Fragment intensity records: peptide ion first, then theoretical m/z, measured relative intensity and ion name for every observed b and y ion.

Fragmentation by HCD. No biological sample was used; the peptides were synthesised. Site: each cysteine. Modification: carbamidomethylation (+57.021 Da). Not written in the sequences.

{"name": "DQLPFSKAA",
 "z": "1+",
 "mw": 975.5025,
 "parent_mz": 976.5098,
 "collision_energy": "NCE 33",
 "peak_list": [[244.093, 1.000, "b_2"], [620.340, 0.771, "y_6"], [376.219, 0.294, "y_4"], [357.177, 0.286, "b_3"], [289.187, 0.223, "y_3"], [887.462, 0.135, "b_8"], [733.424, 0.093, "y_7"], [454.230, 0.076, "b_4"], [523.287, 0.048, "y_5"], [688.330, 0.044, "b_6"], [601.298, 0.032, "b_5"]]}

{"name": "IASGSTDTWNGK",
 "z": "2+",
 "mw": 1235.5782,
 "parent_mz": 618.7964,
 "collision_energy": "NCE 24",
 "peak_list": [[1052.464, 1.000, "y_10"], [185.128, 0.645, "b_2"], [1123.501, 0.263, "y_11"], [526.736, 0.222, "y_10++"], [965.432, 0.214, "y_9"], [562.254, 0.167, "y_11++"], [821.379, 0.142, "y_7"], [720.331, 0.142, "y_6"], [908.411, 0.141, "y_8"], [605.304, 0.123, "y_5"], [272.160, 0.122, "b_3"], [318.177, 0.073, "y_3"], [504.257, 0.055, "y_4"], [204.134, 0.054, "y_2"], [147.113, 0.044, "y_1"]]}

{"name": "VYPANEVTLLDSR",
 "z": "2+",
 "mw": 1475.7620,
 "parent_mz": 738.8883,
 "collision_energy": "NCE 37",
 "peak_list": [[262.151, 1.000, "y_2"], [704.394, 0.570, "y_6"], [1046.548, 0.402, "y_9"], [1214.638, 0.385, "y_11"], [803.462, 0.380, "y_7"], [1117.585, 0.316, "y_10"], [1215.626, 0.216, "b_11"], [932.505, 0.166, "y_8"], [603.346, 0.129, "y_5"], [490.262, 0.106, "y_4"], [377.178, 0.098, "y_3"], [175.119, 0.084, "y_1"], [263.139, 0.064, "b_2"], [607.822, 0.046, "y_11++"], [360.192, 0.011, "b_3"], [689.354, 0.008, "y_12++"], [674.314, 0.005, "b_6"]]}

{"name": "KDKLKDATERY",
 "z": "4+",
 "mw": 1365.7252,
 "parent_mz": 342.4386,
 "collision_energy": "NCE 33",
 "peak_list": [[467.225, 1.000, "y_3"], [338.182, 0.748, "y_2"], [182.081, 0.319, "y_1"], [244.129, 0.193, "b_2"], [568.273, 0.136, "y_4"], [485.308, 0.095, "b_4"], [364.719, 0.059, "b_6++"], [639.310, 0.045, "y_5"]]}

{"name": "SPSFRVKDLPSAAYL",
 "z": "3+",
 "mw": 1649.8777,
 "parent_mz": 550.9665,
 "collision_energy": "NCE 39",
 "peak_list": [[132.102, 1.000, "y_1"], [185.092, 0.749, "b_2"], [295.165, 0.572, "y_2"], [917.484, 0.335, "b_8"], [575.294, 0.169, "b_5"], [1030.568, 0.139, "b_9"], [272.124, 0.083, "b_3"], [515.788, 0.080, "b_9++"], [674.362, 0.071, "b_6"], [802.457, 0.059, "b_7"], [564.314, 0.058, "b_10++"], [459.246, 0.056, "b_8++"], [643.349, 0.055, "b_12++"], [607.830, 0.039, "b_11++"], [1127.621, 0.030, "b_10"], [678.867, 0.021, "b_13++"], [419.193, 0.019, "b_4"], [1232.700, 0.015, "y_11"], [401.732, 0.012, "b_7++"], [734.408, 0.012, "y_7"], [616.854, 0.009, "y_11++"], [1214.653, 0.009, "b_11"], [489.269, 0.008, "y_9++"], [538.803, 0.007, "y_10++"]]}

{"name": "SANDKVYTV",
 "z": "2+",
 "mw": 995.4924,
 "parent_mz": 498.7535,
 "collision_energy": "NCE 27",
 "peak_list": [[838.430, 1.000, "y_7"], [219.134, 0.923, "y_2"], [778.373, 0.853, "b_7"], [159.076, 0.778, "b_2"], [118.086, 0.610, "y_1"], [879.421, 0.549, "b_8"], [615.310, 0.440, "b_6"], [724.388, 0.263, "y_6"], [440.214, 0.163, "b_8++"], [516.241, 0.131, "b_5"], [609.361, 0.129, "y_5"], [388.146, 0.123, "b_4"], [382.197, 0.068, "y_3"], [419.719, 0.061, "y_7++"], [273.119, 0.047, "b_3"], [909.468, 0.039, "y_8"], [389.690, 0.028, "b_7++"], [455.237, 0.025, "y_8++"], [308.158, 0.006, "b_6++"]]}

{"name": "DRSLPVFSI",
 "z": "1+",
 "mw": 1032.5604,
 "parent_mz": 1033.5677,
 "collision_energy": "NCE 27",
 "peak_list": [[918.541, 1.000, "y_8"], [562.324, 0.281, "y_5"], [472.251, 0.109, "b_4"], [902.473, 0.095, "b_8"], [359.167, 0.061, "b_3"], [815.441, 0.051, "b_7"], [272.135, 0.050, "b_2"]]}

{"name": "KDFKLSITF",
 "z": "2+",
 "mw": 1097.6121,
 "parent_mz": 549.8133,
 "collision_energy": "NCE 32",
 "peak_list": [[267.134, 1.000, "y_2"], [166.086, 0.913, "y_1"], [832.493, 0.410, "b_7"], [970.524, 0.173, "y_8"], [519.293, 0.166, "b_4"], [719.409, 0.160, "b_6"], [391.198, 0.153, "b_3"], [632.377, 0.146, "b_5"], [933.540, 0.123, "b_8"], [244.129, 0.109, "b_2"], [855.497, 0.108, "y_7"]]}

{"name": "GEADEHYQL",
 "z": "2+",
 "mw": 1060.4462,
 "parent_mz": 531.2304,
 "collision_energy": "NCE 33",
 "peak_list": [[187.071, 1.000, "b_2"], [875.389, 0.478, "y_7"], [132.102, 0.230, "y_1"], [804.352, 0.173, "y_6"], [802.300, 0.131, "b_7"], [689.325, 0.129, "y_5"], [560.283, 0.117, "y_4"], [930.359, 0.091, "b_8"], [258.108, 0.086, "b_3"], [639.237, 0.084, "b_6"], [423.224, 0.039, "y_3"], [260.160, 0.031, "y_2"], [373.135, 0.022, "b_4"]]}

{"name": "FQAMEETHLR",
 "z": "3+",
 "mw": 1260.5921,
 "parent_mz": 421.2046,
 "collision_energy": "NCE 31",
 "peak_list": [[784.395, 1.000, "y_6"], [655.352, 0.643, "y_5"], [526.310, 0.589, "y_4"], [175.119, 0.513, "y_1"], [425.262, 0.393, "y_3"], [288.203, 0.336, "y_2"], [276.134, 0.263, "b_2"], [458.221, 0.236, "y_7++"], [915.435, 0.227, "y_7"], [213.135, 0.129, "y_3++"], [392.701, 0.129, "y_6++"], [263.658, 0.100, "y_4++"], [493.740, 0.087, "y_8++"], [347.171, 0.069, "b_3"]]}